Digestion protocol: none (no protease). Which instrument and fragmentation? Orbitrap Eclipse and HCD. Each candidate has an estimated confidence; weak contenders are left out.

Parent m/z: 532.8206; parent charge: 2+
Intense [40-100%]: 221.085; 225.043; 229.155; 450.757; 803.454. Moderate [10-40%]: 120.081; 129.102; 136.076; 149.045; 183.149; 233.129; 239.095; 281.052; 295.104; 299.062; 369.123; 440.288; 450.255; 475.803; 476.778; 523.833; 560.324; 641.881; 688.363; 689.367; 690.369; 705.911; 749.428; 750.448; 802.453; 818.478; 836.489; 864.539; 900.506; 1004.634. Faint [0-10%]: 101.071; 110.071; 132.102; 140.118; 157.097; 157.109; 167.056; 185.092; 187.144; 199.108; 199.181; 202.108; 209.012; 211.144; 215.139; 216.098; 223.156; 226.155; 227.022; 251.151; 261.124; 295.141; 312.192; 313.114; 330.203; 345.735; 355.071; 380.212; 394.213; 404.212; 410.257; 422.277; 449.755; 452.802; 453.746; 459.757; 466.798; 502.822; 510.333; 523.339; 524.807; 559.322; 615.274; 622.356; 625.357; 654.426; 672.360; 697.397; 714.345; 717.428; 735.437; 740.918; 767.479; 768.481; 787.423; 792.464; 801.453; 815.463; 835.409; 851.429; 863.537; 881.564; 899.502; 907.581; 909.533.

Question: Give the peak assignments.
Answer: 132.102 y1, 211.144 y2-H2O, 226.155 b2, 229.155 y2, 312.192 y3-H2O, 330.203 y3, 422.277 b4-H2O, 440.288 b4, 625.357 y6, 717.428 b7-H2O, 735.437 b7, 818.478 b8-H2O, 836.489 b8

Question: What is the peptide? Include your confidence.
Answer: KPLTPPTTPL - firm, 99%

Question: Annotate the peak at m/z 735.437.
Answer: For m/z 735.437, the assignment is b7: the first 7 residues (KPLTPPT), charge 1+.

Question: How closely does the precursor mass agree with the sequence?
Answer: The m/z should be 532.8211 in theory, so the error is -1.0 ppm.

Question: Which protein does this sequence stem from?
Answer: ETS translocation variant 5 (ETV5, P41161), residues 132 to 141.